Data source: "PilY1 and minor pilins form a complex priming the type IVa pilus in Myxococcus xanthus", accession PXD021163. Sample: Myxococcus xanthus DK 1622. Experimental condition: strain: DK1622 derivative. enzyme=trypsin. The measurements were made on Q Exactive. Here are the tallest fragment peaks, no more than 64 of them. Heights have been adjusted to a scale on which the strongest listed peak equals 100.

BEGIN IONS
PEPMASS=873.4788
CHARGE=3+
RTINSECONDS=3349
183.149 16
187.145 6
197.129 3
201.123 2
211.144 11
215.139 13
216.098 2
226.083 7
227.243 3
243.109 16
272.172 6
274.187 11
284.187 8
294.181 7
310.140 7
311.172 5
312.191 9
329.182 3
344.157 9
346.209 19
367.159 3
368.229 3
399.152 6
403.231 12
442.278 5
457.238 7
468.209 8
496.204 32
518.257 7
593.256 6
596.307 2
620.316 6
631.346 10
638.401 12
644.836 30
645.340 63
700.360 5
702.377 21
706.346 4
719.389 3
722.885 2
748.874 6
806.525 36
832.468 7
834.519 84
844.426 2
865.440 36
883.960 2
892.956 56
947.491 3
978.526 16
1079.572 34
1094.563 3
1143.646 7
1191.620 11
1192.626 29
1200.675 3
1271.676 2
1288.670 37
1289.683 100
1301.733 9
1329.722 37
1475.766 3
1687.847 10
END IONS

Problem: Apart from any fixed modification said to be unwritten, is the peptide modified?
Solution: No, nothing to report.

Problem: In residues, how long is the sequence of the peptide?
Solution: 24 residues in total.

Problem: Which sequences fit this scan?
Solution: VSVRPVPVPPDGEPITLYAIDEVR (firm, 99%)

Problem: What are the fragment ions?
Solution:
* 274.187 = y2
* 294.181 = internal PVP
* 310.140 = internal PPD
* 312.191 = internal PIT
* 367.159 = internal PPDG
* 368.229 = b7^2+
* 399.152 = internal PDGE
* 403.231 = y3
* 442.278 = b4
* 496.204 = internal PPDGE
* 518.257 = y4
* 593.256 = internal PPDGEP
* 631.346 = y5
* 638.401 = b6
* 702.377 = y6
* 806.525 = a8
* 834.519 = b8
* 844.426 = y15^2+
* 865.440 = y7
* 883.960 = y16-H2O^2+
* 892.956 = y16^2+
* 978.526 = y8
* 1079.572 = y9
* 1143.646 = b11
* 1200.675 = b12
* 1329.722 = b13
* 1475.766 = y13
* 1687.847 = y15

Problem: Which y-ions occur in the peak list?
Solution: y2, y3, y4, y5, y6, y7, y8, y9, y13, y15 and y16.

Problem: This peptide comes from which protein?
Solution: non-specific serine/threonine protein kinase (MXAN_2399, Q1D9Q4), residues 576 to 599.

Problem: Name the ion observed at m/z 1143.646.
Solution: The signal at m/z 1143.646 is annotated b11: the first 11 residues (VSVRPVPVPPD), charge 1+.

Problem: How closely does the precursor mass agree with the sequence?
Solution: Error +1.2 ppm vs. calculated m/z 873.4778.